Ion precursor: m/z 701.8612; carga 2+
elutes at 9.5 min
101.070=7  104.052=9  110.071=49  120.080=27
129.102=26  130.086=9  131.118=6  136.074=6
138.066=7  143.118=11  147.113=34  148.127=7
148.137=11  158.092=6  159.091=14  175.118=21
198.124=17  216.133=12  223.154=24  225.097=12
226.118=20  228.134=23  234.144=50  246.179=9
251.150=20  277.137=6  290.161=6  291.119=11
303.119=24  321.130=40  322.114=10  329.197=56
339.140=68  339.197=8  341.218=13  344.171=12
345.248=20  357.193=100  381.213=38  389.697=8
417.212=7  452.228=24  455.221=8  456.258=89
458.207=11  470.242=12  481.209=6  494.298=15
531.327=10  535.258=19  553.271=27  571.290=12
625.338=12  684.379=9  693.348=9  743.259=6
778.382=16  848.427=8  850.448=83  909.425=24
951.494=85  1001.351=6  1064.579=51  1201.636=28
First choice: NSHITPQMLFSK
Reliability: almost certain, 99%
Could also be: none found
Modifications: none
Chemical formula: C62H99N17O18S
Share of listed intensity explained: 64%
Bonds covered: 9 of 11
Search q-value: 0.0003
Peak annotations:
y8 951.49
y7 850.45
b3 339.14
y9 1064.58
y2 234.14
immonium H 110.07
b3-H2O 321.13
y3 381.21
y1 147.11
y10 1201.64
immonium F 120.08
b5 553.27
y1-H2O 129.10
b8 909.43
int. HI-CO 223.15
b4 452.23
int. PQ 226.12
int. HI 251.15
b5-H2O 535.26
int. PQ-CO 198.12
b7 778.38
y4 494.30
y2-H2O 216.13
y5 625.34
int. SH 225.10
int. PQML 470.24
int. TPQM 458.21
b3-NH3 322.11
p-NH3++ 693.35
immonium M 104.05
y1-NH3 130.09
b8++ 455.22
b7++ 389.70
immonium Q 101.07
y7-NH3++ 417.21

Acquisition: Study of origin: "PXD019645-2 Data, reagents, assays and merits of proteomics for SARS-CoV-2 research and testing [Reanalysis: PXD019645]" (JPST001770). Digested with trypsin. Data acquired on Orbitrap Fusion Lumos.